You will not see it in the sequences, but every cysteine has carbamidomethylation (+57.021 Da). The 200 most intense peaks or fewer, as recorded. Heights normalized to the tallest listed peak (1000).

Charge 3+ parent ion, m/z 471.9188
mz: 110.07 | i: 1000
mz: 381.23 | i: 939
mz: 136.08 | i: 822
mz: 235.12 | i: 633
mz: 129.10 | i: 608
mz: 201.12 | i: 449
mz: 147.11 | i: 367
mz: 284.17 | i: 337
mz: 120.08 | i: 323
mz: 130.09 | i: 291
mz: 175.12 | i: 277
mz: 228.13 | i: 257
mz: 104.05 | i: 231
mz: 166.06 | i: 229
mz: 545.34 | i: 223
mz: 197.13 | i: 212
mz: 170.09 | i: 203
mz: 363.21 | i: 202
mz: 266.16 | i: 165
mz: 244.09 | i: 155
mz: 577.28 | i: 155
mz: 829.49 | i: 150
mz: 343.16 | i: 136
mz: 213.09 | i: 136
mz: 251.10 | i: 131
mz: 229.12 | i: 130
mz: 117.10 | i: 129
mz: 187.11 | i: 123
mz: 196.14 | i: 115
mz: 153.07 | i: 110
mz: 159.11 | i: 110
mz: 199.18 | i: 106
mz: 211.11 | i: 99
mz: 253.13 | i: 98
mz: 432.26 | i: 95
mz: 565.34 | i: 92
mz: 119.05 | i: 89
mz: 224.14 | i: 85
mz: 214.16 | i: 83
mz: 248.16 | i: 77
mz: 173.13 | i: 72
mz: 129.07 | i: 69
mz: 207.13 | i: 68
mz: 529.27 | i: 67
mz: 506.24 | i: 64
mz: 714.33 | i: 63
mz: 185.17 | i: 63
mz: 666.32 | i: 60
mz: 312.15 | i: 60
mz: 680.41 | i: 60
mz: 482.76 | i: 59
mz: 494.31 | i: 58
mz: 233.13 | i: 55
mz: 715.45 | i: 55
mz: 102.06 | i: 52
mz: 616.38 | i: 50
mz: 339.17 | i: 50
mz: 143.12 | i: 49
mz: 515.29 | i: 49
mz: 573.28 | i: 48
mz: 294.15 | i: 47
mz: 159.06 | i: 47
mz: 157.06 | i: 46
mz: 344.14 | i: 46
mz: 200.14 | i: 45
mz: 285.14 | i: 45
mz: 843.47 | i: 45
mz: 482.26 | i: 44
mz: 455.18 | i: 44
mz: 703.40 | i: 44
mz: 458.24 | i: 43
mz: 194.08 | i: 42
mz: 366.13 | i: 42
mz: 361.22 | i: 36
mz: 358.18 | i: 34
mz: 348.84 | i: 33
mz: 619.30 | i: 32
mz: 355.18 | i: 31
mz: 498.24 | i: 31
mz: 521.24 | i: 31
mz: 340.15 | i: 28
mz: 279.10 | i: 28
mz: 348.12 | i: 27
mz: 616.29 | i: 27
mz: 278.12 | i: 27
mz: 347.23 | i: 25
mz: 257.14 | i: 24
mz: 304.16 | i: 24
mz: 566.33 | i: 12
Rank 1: VQDIDYSVIPHK [near certain]
Modified residues: none
Theoretical neutral mass: 1412.7300 Da
Explained intensity: 45%
Bonds covered: 8 of 11
Peak annotations: y1 (147.11) | y2 (284.17) | y3 (381.23) | y4 (494.31) | y6 (680.41) | y7 (843.47) | b2 (228.13) | b3 (343.16) | y1-H2O (129.10) | y1-NH3 (130.09) | y2-H2O (266.16) | y3-H2O (363.21) | b2-NH3 (211.11) | a2 (200.14) | internal DID (344.14) | internal DYS-H2O (348.12) | internal DYS (366.13) | immonium H (110.07) | immonium Y (136.08)

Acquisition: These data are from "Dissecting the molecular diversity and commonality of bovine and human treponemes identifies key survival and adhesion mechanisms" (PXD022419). The digesting enzyme was trypsin. Spectrometer: Q Exactive.